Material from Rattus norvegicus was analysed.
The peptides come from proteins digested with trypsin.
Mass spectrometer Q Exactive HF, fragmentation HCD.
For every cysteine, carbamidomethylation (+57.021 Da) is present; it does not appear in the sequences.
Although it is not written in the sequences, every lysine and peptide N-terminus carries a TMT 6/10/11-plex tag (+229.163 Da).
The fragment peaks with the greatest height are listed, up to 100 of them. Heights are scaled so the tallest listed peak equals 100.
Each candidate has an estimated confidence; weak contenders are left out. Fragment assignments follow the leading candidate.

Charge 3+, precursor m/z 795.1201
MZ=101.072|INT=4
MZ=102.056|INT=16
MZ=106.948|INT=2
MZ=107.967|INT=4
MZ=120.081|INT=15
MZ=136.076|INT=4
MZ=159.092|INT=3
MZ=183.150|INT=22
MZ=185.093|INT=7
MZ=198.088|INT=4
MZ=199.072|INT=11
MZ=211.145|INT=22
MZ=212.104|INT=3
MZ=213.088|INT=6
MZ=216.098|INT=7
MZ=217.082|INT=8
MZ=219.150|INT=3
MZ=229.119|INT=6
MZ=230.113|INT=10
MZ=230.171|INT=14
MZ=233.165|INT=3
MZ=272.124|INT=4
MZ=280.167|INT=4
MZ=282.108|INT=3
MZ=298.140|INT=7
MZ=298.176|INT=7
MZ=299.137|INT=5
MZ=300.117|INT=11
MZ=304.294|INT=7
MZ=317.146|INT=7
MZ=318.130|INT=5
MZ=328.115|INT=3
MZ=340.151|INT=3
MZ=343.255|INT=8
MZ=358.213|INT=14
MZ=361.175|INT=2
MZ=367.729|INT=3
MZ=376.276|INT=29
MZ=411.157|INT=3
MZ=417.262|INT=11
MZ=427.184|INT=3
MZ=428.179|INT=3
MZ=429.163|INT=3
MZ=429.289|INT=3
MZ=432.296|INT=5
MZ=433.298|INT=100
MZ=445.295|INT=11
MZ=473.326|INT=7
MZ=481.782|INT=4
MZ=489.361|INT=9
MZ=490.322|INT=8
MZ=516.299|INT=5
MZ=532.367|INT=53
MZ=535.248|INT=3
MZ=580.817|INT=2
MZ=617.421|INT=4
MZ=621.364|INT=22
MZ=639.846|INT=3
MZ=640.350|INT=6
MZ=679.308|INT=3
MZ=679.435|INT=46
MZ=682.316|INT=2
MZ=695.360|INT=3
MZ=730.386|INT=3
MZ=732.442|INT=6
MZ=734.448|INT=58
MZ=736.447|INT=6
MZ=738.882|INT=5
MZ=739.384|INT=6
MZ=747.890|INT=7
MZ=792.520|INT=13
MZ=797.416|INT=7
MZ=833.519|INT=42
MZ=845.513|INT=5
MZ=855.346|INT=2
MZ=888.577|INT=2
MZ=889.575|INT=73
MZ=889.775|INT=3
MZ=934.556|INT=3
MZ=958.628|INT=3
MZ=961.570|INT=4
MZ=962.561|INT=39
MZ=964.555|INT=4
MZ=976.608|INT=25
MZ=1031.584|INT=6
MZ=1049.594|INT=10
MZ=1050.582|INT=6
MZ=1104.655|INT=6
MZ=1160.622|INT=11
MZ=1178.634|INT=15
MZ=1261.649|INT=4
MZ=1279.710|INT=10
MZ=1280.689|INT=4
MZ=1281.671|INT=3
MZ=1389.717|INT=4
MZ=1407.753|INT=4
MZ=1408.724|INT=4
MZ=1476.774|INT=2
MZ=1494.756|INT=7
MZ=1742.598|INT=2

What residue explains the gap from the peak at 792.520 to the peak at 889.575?
Gap of 97.055 observed, consistent with residue mass 97.053 for proline (P).

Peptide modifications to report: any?
Negative.

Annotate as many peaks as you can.
y1 376.276 | y2 433.298 | y3 532.367 | y4 679.435 | y5 792.520 | y6 889.575 | y7 976.608 | y8 1104.655 | b1 343.255 | b2 490.322 | b3 621.364 | b4 734.448 | b5 833.519 | b6 962.561 | b7 1049.594 | b8 1178.634 | b10 1407.753 | b7-H2O 1031.584 | b8-H2O 1160.622 | b11-H2O 1476.774 | int. PL-CO 183.150 | int. SP 185.093 | int. QS-H2O 198.088 | int. ES-H2O 199.072 | int. PL 211.145 | int. TQ-H2O 212.104 | int. QS 216.098 | int. ES 217.082 | int. VE 229.119 | int. TQ 230.113 | int. SPL-H2O 280.167 | int. SPL 298.176 | int. TQS-H2O 299.137 | int. SET-H2O 300.117 | int. TQS 317.146 | int. SET 318.130 | int. PLF 358.213 | imm(Q) 101.072 | imm(E) 102.056 | imm(F) 120.081 | tag ion 230.171

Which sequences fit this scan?
IFMIVESETQSPLFVGK
ID confidence: confident